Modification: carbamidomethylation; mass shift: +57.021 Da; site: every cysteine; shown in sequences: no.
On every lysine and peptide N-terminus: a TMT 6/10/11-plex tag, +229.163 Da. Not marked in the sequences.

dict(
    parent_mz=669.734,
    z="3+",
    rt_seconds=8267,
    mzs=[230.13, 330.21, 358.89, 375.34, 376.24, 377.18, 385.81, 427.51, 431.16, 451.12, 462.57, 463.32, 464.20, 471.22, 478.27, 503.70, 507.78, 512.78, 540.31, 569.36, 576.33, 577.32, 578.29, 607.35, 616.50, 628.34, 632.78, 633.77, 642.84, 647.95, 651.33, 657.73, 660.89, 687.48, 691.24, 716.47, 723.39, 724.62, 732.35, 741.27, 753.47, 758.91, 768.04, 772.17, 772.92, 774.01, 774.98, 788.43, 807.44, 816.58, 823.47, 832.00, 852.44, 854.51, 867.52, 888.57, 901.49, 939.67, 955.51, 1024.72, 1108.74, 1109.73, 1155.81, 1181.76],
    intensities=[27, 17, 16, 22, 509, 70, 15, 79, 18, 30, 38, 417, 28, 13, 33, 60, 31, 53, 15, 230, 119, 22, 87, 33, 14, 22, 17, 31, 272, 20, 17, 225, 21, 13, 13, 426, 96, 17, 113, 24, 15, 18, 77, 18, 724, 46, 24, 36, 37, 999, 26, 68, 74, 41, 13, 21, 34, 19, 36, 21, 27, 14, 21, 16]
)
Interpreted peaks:
b13^2: 816.58
b12^2: 772.92
y1: 376.24
b11^2: 716.47
y2: 463.32
b10^2: 642.84
b9-H2O^2: 569.36
y3: 576.33
y4: 723.39
b9^2: 578.29
y5: 852.44
y1 M+1: 377.18
b8-H2O^2: 512.78
b6: 854.51
b13-H2O^2: 807.44
b7: 955.51
b7^2: 478.27
y2 M+1: 464.20
b5: 741.27
b4: 628.34
Sequence: AQAQLLTSIEFISK (confidence 0.99)
Monoisotopic mass: 2006.1818 Da
Matched intensity: 75%
Protein: Importin alpha re-exporter (PAPYR_7911, A0ABQ8UGG4)
Protein's organism: Paratrimastix pyriformis
Neutral mass: 2006.180 Da
Order taken from the database: A1-Q4, S8-I9

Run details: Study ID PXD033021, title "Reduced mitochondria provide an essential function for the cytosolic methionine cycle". The sample material stems from Paratrimastix pyriformis. Conditions of this sample: material: cells; tmt channels: differential centrifugation subcellular fractions (LOPIT). The peptides result from digestion with trypsin. Instrument: Orbitrap Fusion (fragmentation by CID). MS2 resolution: low (0.5 m/z tolerance).